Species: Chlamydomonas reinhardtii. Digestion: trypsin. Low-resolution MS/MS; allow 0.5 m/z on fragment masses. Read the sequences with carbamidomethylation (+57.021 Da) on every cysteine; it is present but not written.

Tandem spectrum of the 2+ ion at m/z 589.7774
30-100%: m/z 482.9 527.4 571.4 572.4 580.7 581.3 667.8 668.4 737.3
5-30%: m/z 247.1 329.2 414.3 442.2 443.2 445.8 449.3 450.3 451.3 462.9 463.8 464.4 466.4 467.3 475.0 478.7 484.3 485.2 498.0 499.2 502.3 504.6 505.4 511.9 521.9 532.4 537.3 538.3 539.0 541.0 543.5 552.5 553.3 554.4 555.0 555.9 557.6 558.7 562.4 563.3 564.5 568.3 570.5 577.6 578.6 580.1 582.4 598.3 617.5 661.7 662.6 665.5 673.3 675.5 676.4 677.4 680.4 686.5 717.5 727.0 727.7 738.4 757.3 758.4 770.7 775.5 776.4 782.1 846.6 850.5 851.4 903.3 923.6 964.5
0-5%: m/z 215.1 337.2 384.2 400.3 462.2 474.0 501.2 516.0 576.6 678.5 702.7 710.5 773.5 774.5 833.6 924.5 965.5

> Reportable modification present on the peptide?
Yes. Modification entry: oxidation on M8.

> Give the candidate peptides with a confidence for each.
DVNLGVDM[+15.9949]GSR (prob. 99%)

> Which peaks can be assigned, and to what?
ion	m/z
y5	581.3
y7	737.3
y9++	482.9
prec-H2O++	580.7
b3	329.2
y7 isotope	738.4
b4	442.2
y8	850.5
y4	466.4
y6	680.4
y4-NH3	449.3
y5 isotope	582.4
a4	414.3
y9	964.5
y8 isotope	851.4
b5	499.2
b4 isotope	443.2
b6	598.3
b2	215.1
y9 isotope	965.5

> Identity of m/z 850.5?
Peak m/z 850.5 -> y8: the last 8 residues (LGVDMGSR), charge 1+.

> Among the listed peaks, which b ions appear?
b2, b3, b4, b5 and b6.